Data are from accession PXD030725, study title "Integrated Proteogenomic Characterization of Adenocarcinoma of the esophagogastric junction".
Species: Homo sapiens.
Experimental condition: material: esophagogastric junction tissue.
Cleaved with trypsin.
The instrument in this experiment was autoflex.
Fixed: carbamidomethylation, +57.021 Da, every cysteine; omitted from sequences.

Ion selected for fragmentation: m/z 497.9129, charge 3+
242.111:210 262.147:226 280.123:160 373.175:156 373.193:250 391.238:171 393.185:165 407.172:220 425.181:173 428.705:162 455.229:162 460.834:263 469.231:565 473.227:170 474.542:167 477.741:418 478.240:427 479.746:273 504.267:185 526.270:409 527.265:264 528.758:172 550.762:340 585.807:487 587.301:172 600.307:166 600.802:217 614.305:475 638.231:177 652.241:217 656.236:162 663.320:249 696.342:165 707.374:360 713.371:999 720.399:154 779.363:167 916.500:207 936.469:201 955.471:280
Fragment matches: internal PGS = 242.111; b9-17^2 = 469.231; b9^2 = 477.741; b9^2 iso1 = 478.240; b10^2 = 526.270; y11^2 = 600.802; b5 = 614.305; b6-17 = 696.342; b6 = 713.371; y7 = 779.363; b9-18 = 936.469
Matches:
* YKGQHVPGSPFQF | moderate